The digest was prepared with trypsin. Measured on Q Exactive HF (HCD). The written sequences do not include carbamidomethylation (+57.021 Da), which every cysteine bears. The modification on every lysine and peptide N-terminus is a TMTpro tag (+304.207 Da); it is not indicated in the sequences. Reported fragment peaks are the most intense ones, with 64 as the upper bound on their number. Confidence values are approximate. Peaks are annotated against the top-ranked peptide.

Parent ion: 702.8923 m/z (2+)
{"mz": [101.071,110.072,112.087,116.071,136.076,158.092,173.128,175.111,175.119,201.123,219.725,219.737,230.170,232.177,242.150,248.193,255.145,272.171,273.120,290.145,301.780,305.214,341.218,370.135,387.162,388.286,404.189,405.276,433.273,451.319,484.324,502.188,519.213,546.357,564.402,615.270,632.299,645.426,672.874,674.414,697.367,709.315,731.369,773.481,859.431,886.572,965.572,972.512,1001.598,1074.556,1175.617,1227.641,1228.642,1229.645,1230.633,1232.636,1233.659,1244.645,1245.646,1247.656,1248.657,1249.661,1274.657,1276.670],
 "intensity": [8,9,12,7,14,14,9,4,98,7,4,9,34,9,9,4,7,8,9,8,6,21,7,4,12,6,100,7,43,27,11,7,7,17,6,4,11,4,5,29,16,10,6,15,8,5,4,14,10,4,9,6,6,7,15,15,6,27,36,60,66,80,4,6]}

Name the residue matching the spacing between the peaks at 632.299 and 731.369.
That is a gap of 99.070, so it matches valine (V) (residue mass 99.068).

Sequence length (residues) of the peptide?
Peptide length = 9 residues.

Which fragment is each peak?
* 175.12 = y1 +R
* 290.15 = y2 +D
* 404.19 = y3 +N
* 519.21 = y4 +D
* 632.30 = y5 +I
* 731.37 = y6 +V
* 859.43 = y7 +Q
* 972.51 = y8 +I
* 433.27 = b1 +Q
* 546.36 = b2 +I
* 674.41 = b3 +Q
* 773.48 = b4 +V
* 886.57 = b5 +I
* 1001.60 = b6 +D
* 158.09 = y1-17
* 273.12 = y2-17
* 387.16 = y3-17
* 502.19 = y4-17
* 615.27 = y5-17
* 405.28 = a1
* 242.15 = internal-IQ
* 341.22 = internal-IQV
* 101.07 = Q immonium
* 112.09 = R-17 immonium
* 305.21 = tag ion

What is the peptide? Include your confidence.
QIQVIDNDR (prob. 99%)

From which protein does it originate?
At1g75700 (At1g75510, Q9LQZ4), residues 144 to 152.

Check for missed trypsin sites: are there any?
Missed cleavages: none.

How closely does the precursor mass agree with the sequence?
Calculated m/z 702.8919 implies an error of +0.5 ppm.

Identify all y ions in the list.
y1, y2, y3, y4, y5, y6, y7 and y8.